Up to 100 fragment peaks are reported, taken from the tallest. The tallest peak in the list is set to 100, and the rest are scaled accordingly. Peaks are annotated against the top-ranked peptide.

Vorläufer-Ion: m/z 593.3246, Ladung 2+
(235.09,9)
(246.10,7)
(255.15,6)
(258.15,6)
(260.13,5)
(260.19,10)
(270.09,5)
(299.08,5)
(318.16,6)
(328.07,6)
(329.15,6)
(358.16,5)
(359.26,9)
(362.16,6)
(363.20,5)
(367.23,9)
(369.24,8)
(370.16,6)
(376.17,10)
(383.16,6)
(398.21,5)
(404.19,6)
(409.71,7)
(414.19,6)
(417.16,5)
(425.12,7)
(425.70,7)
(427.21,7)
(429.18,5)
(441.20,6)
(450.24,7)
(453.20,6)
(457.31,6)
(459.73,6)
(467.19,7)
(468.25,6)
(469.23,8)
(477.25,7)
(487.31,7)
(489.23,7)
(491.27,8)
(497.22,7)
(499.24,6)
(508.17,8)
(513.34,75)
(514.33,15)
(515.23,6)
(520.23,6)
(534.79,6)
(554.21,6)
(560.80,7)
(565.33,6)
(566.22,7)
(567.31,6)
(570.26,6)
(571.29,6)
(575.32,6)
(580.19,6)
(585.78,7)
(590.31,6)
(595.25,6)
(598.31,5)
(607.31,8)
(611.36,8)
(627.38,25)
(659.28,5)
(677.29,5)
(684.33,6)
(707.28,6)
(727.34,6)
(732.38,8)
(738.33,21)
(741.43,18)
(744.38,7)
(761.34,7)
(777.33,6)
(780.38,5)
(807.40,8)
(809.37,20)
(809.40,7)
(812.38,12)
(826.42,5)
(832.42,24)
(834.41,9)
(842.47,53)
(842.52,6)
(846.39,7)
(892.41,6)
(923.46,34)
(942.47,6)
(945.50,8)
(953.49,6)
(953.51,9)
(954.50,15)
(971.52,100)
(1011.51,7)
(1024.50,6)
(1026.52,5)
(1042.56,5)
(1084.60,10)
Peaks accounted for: 260.19 [y2], 359.26 [y3], 513.34 [y5], 627.38 [y6], 741.43 [y7], 842.47 [y8], 971.52 [y9], 1084.60 [y10], 953.51 [y9-18], 954.50 [y9-17], 477.25 [y9-18^2+], 427.21 [b4-18], 809.37 [b8-18], 367.23 [internal PGVL]
What it could be:
* TIETNNPGVLK - 99%
Calculated mass: 1184.6401 Da
Error: -4.6 ppm
Backbone bonds with an ion: 8 of 10
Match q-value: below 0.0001
Source protein: Cystatin-F (Cst7, O89098)

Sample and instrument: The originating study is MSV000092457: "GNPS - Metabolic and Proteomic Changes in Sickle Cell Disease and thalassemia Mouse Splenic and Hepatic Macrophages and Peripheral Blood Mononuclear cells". Organism of origin: Mus musculus. The sample: material: spleen macrophages; health: beta-thalassemia; genotype: Hbbth3/+ (heterozygous beta1/beta2 globin deletion). The enzyme used for digestion was trypsin. Acquired on timsTOF Pro 2.